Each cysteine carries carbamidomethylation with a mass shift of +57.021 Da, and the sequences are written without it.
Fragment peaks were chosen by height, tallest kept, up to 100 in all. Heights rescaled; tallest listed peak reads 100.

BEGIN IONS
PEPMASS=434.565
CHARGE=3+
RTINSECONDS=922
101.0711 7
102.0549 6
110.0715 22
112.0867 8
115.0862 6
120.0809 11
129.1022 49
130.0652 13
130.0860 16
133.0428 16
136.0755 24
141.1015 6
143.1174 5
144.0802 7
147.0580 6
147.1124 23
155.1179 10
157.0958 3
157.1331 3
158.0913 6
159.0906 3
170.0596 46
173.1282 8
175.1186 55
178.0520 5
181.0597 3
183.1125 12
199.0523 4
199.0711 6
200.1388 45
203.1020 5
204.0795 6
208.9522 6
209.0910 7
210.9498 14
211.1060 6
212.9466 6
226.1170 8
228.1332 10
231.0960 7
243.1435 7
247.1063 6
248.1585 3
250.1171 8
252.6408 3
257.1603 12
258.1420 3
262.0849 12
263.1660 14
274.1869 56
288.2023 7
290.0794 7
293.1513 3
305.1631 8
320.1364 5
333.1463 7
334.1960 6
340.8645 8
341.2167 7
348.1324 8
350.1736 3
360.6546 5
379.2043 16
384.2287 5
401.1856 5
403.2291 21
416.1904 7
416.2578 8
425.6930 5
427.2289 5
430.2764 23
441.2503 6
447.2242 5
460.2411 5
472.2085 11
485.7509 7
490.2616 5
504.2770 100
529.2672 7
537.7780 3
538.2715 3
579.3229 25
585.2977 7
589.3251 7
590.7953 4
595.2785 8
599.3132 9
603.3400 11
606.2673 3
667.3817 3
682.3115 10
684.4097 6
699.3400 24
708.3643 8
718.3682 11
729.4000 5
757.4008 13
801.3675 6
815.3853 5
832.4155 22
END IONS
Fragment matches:
mz,ion
175.1186,y1
274.1869,y2
403.2291,y3
504.2770,y4
252.6408,y4^2
603.3400,y5
718.3682,y6
832.4155,y7
537.7780,y9^2
228.1332,b2
699.3400,b6
350.1736,b6^2
158.0913,y1-NH3
257.1603,y2-NH3
815.3853,y7-NH3
529.2672,y9-NH3^2
211.1060,b2-NH3
682.3115,b6-NH3
200.1388,a2
102.0549,imm. E
112.0867,imm. R-NH3
Peptide call: NLNKNDVTEVR 0.99
Molecular formula: C53H92N18O20; Explained intensity: 37%; Cleavages seen: 8 of 10; Taxon: Homo sapiens; Neutral mass: 1300.673 Da

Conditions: The material is from Homo sapiens. Conditions of this sample: material: ejaculated spermatozoa. The peptides result from digestion with trypsin. The fragmentation method was HCD.